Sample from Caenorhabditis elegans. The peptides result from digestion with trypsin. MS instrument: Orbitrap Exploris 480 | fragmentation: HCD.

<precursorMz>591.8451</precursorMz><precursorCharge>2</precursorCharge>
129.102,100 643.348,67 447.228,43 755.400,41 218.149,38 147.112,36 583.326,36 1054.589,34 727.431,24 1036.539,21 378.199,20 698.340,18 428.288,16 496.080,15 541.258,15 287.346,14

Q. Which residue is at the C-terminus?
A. K, that is, lysine.

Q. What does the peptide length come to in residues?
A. 11 residues long.

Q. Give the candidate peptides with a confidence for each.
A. KNNVEVAPIAK
Certainty: confident

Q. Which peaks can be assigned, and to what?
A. 129.10: y1-H2O, 755.40: b7, 218.15: y2, 147.11: y1, 583.33: precursor-NH3^2, 1054.59: y10, 727.43: y7, 378.20: b7^2, 428.29: y4

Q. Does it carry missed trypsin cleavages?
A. It contains 1, located after K1.

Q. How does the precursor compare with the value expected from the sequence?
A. Error in ppm: -1.0 (calculated m/z 591.8457).